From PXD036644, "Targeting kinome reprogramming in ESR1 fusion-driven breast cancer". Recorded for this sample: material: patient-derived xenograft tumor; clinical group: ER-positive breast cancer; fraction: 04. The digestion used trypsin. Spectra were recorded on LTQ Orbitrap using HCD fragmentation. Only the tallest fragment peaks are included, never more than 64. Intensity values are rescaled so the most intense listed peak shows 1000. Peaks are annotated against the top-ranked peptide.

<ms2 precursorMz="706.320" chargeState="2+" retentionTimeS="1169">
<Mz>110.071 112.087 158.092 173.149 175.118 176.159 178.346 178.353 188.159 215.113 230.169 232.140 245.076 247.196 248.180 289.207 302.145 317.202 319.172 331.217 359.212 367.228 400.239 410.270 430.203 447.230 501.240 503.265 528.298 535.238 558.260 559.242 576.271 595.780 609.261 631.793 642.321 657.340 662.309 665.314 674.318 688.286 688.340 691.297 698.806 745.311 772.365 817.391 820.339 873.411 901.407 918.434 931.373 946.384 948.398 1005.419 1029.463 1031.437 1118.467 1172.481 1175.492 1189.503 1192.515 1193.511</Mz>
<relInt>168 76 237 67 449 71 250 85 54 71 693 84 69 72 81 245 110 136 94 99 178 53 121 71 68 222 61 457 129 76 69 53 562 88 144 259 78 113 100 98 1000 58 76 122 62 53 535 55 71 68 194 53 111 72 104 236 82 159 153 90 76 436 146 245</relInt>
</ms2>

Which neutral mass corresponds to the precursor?
Applying (m/z − 1.00728) × 2 yields 1410.625 Da.

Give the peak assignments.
{"112.087": "imm(R-NH3)", "158.092": "y1-NH3", "175.118": "y1", "215.113": "y2-NH3", "230.169": "whole tag", "232.140": "y2", "289.207": "a1", "302.145": "y3-NH3", "317.202": "b1", "319.172": "y3", "400.239": "b2-CH4SO", "430.203": "y4-NH3", "447.230": "y4", "528.298": "b3-CH4SO", "558.260": "y5-H2O", "559.242": "y5-NH3", "576.271": "y5", "657.340": "b4-CH4SO", "674.318": "precursor-CH4SO 2+", "691.297": "y6", "772.365": "b5-CH4SO", "820.339": "y7", "901.407": "b6-CH4SO", "931.373": "y8-NH3", "948.398": "y8", "1029.463": "b7-CH4SO", "1031.437": "y9-CH4SO"}

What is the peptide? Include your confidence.
#1 (tmt)-SM(ox)QEDEQSGR 0.99

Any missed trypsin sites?
There are none.

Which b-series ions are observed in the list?
b1.